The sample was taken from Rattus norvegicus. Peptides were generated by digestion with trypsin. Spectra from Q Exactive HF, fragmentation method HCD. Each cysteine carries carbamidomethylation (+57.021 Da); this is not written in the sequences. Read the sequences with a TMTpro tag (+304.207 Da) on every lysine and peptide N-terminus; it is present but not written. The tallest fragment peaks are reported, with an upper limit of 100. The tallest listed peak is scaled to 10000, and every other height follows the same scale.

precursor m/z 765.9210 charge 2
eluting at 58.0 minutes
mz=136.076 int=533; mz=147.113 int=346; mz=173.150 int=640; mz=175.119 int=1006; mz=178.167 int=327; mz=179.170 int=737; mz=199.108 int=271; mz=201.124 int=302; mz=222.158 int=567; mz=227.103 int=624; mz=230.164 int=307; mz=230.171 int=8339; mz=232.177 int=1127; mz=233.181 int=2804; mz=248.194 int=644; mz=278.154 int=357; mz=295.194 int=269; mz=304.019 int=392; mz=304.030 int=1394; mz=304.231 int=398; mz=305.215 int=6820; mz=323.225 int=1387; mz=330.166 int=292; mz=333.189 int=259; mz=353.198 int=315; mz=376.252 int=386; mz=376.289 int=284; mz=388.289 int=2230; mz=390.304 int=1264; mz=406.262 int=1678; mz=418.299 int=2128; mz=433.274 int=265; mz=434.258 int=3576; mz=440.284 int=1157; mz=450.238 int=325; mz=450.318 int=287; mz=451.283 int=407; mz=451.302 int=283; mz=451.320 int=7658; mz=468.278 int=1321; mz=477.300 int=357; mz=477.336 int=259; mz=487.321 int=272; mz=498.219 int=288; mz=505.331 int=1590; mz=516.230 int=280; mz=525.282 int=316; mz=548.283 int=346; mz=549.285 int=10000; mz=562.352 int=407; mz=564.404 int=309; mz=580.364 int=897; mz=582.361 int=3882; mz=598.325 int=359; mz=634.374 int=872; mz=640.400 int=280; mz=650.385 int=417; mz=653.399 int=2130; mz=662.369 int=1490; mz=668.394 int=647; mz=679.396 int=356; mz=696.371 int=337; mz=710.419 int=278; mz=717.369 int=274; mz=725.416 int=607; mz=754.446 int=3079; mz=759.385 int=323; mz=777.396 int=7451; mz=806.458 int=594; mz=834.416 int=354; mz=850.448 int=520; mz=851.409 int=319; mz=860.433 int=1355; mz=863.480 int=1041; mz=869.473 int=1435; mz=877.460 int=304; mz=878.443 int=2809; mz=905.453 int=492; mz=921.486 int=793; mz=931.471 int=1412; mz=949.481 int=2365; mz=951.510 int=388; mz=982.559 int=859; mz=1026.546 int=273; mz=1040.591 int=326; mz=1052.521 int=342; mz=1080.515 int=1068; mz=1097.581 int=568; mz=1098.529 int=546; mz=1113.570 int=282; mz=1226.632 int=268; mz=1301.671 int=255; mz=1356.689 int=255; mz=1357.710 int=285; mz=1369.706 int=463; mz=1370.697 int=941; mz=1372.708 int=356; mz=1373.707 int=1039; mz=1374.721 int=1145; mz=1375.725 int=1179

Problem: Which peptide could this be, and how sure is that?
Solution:
1. EDIDTAMK | 0.99

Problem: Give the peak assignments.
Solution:
451.320  y1
582.361  y2
653.399  y3
754.446  y4
869.473  y5
982.559  y6
1097.581  y7
434.258  b1
549.285  b2
662.369  b3
777.396  b4
878.443  b5
949.481  b6
1080.515  b7
759.385  b4-H2O
860.433  b5-H2O
931.471  b6-H2O
406.262  a1
634.374  a3
850.448  a5
921.486  a6
1052.521  a7
330.166  int IDT
305.215  whole tag
Probably mixed in: LSYGPEEK, charge 2, m/z 765.94; its peaks: b2 505.331, y2 580.364, b3 668.394, b4 725.416, y4 806.458, y5 863.480, b6 951.510, y6 1026.546, y7 1113.570